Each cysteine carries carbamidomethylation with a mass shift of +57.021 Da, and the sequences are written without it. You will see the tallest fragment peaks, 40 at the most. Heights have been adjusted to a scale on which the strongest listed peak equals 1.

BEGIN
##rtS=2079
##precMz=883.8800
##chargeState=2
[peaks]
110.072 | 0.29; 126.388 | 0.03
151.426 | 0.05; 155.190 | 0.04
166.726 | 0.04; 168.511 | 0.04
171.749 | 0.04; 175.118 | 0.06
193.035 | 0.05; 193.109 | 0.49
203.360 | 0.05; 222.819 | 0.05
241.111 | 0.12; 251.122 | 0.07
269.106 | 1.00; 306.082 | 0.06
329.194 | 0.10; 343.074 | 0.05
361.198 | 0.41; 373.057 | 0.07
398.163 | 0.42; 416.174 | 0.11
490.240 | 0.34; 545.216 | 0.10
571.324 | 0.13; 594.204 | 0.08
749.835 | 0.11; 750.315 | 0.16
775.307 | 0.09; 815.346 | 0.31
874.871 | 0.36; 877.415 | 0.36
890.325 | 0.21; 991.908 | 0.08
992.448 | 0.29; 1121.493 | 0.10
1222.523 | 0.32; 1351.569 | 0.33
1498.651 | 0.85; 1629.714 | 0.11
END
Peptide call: HMFETEDGSKDEWR
Probability correct: 99%
Chemical formula: C75H107N21O27S; Precursor mass error: +5.0 ppm; Matched intensity: 79%; Bond coverage: 10 of 13; Taxon: Homo sapiens; Measured neutral mass: 1765.745 Da; Order not shown by the fragments: G8-D11
Explained peaks: y1 (175.118) | y2 (361.198) | y3 (490.240) | y7 (877.415) | y8 (992.448) | y9 (1121.493) | y10 (1222.523) | y11 (1351.569) | y12 (1498.651) | y12++ (749.835) | y13 (1629.714) | y13++ (815.346) | b2 (269.106) | b3 (416.174) | b4 (545.216) | b6 (775.307) | b7 (890.325) | b3-H2O (398.163) | a2 (241.111) | parent-H2O++ (874.871) | Imm-H (110.072)

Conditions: Organism: Homo sapiens. These are HCD spectra.